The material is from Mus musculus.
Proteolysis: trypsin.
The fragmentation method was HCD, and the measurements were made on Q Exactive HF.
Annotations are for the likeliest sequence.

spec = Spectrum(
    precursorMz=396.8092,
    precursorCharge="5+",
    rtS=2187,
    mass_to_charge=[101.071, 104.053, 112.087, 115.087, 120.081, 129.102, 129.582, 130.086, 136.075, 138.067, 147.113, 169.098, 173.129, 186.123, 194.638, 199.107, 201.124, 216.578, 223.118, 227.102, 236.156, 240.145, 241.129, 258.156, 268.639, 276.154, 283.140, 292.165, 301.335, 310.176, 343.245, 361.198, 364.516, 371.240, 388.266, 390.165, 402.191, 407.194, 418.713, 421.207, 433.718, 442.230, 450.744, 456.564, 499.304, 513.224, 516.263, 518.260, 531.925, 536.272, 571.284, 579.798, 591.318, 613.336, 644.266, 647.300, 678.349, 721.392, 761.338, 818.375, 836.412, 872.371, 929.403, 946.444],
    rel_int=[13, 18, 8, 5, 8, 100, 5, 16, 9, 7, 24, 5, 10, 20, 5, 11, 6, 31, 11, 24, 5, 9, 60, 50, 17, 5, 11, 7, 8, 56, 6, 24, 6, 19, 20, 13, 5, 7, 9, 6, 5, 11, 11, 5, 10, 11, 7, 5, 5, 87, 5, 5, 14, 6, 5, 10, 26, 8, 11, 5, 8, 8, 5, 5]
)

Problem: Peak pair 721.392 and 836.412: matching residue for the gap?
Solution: Delta = 115.020; match: aspartate (D) (residue mass 115.027).

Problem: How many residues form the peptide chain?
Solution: It contains 16 residues.

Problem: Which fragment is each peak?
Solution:
m/z 129.102: y(1)-H2O
m/z 536.272: y(4)
m/z 241.129: b(2)-NH3
m/z 310.176: y(2)
m/z 258.156: b(2)
m/z 147.113: y(1)
m/z 361.198: y(6)++
m/z 227.102: int PE
m/z 186.123: b(3)++
m/z 371.240: b(3)
m/z 104.053: imm(M)
m/z 268.639: y(4)++
m/z 130.086: y(1)-NH3
m/z 101.071: imm(Q)
m/z 390.165: int PEY
m/z 450.744: b(7)++
m/z 442.230: b(7)-NH3++
m/z 199.107: int PE-CO
m/z 499.304: b(4)
m/z 418.713: y(7)++
m/z 240.145: b(2)-H2O
m/z 136.075: imm(Y)
m/z 112.087: imm(R-NH3)
m/z 836.412: y(7)
m/z 721.392: y(6)
m/z 516.263: b(8)++
m/z 292.165: y(2)-H2O
m/z 343.245: a(3)
m/z 421.207: y(3)-H2O
m/z 613.336: b(5)
m/z 518.260: y(4)-H2O
m/z 402.191: int NMR
m/z 456.564: y(11)+++
m/z 129.582: b(2)++

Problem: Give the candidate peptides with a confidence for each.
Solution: TRIQNMRMIDGKPEYK
Est. probability: 0.99

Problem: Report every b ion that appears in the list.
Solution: b2, b3, b4, b5, b7 and b8.

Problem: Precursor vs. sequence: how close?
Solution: The m/z calculates to 396.8089, so the error is +0.8 ppm.

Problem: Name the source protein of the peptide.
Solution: Mitochondrial 2-oxoglutarate/malate carrier protein (Slc25a11, Q9CR62), residues 245 to 260.

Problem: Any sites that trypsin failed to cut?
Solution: Missed after R2 and R7; count 2.